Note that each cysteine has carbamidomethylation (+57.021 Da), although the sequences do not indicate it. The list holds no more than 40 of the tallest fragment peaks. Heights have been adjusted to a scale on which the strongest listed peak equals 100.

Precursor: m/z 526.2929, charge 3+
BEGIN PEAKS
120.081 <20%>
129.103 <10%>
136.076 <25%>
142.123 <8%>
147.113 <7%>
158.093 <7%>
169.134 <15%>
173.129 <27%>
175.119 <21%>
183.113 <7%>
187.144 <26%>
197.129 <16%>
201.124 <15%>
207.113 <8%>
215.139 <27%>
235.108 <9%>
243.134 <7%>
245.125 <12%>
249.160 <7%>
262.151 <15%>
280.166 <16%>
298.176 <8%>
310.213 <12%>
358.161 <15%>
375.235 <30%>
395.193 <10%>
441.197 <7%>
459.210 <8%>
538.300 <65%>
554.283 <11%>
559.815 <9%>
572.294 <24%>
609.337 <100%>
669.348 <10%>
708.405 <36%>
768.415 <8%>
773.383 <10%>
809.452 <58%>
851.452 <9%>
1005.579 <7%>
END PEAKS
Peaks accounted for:
175.119 → y1
262.151 → y2
375.235 → y3
538.300 → y4
609.337 → y5
708.405 → y6
809.452 → y7
1005.579 → y9
215.139 → b2
572.294 → b5
669.348 → b6
768.415 → b7
158.093 → y1-17
245.125 → y2-17
197.129 → b2-18
310.213 → b3-18
554.283 → b5-18
851.452 → b8-18
187.144 → a2
173.129 → internal VT-28
183.113 → internal VT-18
201.124 → internal VT
207.113 → internal AY-28
235.108 → internal AY
243.134 → internal LE
280.166 → internal PVT-18
298.176 → internal PVT
358.161 → internal LED
441.197 → internal EDPV
459.210 → internal TLED
136.076 → imm Y
Leading candidate: LTLEDPVTVAYISR (prob. 99%)
Molecular formula: C71H117N17O23
Calculated monoisotopic mass: 1575.8508 Da
Precursor error: +3.8 ppm
Intensity explained: 87%
Bond coverage: 10 of 13
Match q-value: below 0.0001
Observed mass: 1575.857 Da
Stretches of unproven order: L1-T2, L3-D5

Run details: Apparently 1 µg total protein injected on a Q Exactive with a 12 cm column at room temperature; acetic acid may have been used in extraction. enzyme=trypsin. The fragmentation method was HCD.